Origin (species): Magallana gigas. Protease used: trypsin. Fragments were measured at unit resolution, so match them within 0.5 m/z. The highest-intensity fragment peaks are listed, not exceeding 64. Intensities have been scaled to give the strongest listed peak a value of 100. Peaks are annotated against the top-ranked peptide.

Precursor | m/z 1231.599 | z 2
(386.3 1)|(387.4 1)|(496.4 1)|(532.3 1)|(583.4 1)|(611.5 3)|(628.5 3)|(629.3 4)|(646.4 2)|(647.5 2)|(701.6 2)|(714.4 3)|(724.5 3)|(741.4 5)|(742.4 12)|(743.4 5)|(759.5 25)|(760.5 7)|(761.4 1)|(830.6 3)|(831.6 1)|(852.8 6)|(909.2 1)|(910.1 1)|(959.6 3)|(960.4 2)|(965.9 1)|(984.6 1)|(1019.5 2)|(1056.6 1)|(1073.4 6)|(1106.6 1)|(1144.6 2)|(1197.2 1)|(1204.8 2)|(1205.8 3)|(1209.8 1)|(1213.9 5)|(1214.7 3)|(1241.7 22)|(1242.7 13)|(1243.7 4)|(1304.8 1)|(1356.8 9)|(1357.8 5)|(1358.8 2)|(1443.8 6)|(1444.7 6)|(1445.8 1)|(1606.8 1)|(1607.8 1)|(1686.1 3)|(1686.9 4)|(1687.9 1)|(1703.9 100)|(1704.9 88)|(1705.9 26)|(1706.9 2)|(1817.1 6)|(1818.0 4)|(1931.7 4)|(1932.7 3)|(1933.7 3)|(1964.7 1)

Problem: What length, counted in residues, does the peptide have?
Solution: Its length is 22 residues.

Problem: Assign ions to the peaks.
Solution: 830.6 -> y7, 959.6 -> y8 +E, 1241.7 -> y11 +PAN, 1356.8 -> y12 +D, 1443.8 -> y13 +S, 1703.9 -> y15 +PY, 852.8 -> y15 2+, 1817.1 -> y16 +I, 1073.4 -> y19 2+ +TLN, 532.3 -> b5, 646.4 -> b6 +N, 759.5 -> b7 +I, 1106.6 -> b10 +PYS, 1686.9 -> y15-NH3, 628.5 -> b6-H2O, 629.3 -> b6-NH3, 741.4 -> b7-H2O, 742.4 -> b7-NH3, 743.4 -> b7-NH3 M+1, 760.5 -> b7 M+1, 831.6 -> y7 M+1, 1242.7 -> y11 M+1, 1357.8 -> y12 M+1, 1444.7 -> y13 M+1, 1687.9 -> y15-NH3 M+1, 1704.9 -> y15 M+1, 1818.0 -> y16 M+1

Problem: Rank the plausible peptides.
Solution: AMDTLNIPYSDPANEENSLLVR, 99%

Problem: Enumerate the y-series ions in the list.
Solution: y7, y8, y11, y12, y13, y15, y16 and y19.